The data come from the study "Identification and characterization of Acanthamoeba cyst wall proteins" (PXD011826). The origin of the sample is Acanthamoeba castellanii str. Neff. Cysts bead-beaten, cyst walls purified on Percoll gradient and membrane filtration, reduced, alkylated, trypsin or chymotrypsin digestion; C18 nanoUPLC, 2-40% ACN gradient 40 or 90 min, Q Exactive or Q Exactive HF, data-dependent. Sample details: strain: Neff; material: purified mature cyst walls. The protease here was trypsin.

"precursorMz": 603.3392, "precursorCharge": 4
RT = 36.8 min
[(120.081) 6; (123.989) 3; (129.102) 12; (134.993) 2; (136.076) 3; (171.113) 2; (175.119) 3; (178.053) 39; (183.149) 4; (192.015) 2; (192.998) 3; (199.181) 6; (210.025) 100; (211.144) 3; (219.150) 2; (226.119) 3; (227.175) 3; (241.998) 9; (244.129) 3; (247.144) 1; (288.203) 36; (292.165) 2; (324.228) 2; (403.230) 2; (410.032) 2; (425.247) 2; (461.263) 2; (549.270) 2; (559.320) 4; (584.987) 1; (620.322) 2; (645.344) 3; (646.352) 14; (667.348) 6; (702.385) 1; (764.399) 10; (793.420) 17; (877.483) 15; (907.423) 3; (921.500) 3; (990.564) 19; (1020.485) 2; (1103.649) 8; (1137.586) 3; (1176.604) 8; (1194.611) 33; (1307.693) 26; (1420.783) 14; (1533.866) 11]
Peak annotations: 175.119: y1; 288.203: y2; 403.230: y3; 559.320: y5; 646.352: y6; 793.420: y7; 461.263: y8 2+; 1137.586: y10; 1194.611: y11; 1307.693: y12; 1420.783: y13; 1533.866: y14; 292.165: b2; 667.348: b5; 764.399: b6; 877.483: b7; 990.564: b8; 1103.649: b9; 1176.604: y11-H2O; 645.344: y12-H2O 2+; 702.385: y13-NH3 2+; 171.113: int(LG); 183.149: int(PI-CO); 199.181: int(IL-CO); 211.144: int(PI); 219.150: int(VF-CO); 227.175: int(IL); 244.129: int(DK); 247.144: int(VF); 324.228: int(PIL); 120.081: imm(F); 136.076: imm(Y)
Ranked matches:
- YKVFEPILLLGTDKFSGVDIR 99%
Modifications: none
Elemental formula: C114H180N26O31
Monoisotopic mass: 2409.3308 Da
Error: -1.3 ppm
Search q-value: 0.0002
Source protein: Ribosomal protein S9, putative (ACA1_268880, L8H2M8)
Residues: 53-73
Order not shown by the fragments: Y1-K2, V3-E5, T12-D13, G17-V18